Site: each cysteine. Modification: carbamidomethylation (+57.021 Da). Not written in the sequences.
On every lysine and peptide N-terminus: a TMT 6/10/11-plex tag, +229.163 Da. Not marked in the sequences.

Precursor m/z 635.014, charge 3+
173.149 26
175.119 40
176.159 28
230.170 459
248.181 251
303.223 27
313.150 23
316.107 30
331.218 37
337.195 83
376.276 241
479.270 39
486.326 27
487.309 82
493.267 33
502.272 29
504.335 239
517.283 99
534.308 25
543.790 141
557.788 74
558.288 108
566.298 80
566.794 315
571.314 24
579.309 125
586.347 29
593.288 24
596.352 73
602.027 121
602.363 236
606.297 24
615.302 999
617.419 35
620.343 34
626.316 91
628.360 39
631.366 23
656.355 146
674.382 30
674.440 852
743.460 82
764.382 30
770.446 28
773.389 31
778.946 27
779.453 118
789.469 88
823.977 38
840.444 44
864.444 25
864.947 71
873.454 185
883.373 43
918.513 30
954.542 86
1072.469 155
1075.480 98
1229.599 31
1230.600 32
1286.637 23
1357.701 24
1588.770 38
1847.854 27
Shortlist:
  TGERPSQEN(+0.98)GIQK - 0.99
Elemental formula: C74[13C]8H137N21[15N]2O28
Share of listed intensity explained: 55%
Bond coverage: 9 of 12
Protein match: Oxysterol-binding protein-related protein 2 (OSBPL2, Q9H1P3)
Organism: Homo sapiens
Neutral mass: 1902.020 Da
Residues whose order the peaks leave open: G2-E3, P5-Q7
Assigned peaks:
230.17  cleaved tag
303.22  a1
313.15  int PSQ
331.22  b1
337.20  b4++
376.28  y1
486.33  y2-H2O
487.31  y2-NH3
493.27  b7++
504.34  y2
517.28  b3
557.79  b8++
606.30  b9-H2O++
615.30  b9++
617.42  y3
656.36  b4-NH3
674.44  y4
764.38  b12++
789.47  y5
840.44  b6-NH3
918.51  y6
1229.60  b9
1230.60  b9 isotope

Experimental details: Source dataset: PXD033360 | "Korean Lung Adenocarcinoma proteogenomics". Source organism: Homo sapiens. Digested with trypsin. Instrument and fragmentation method: Q Exactive, HCD.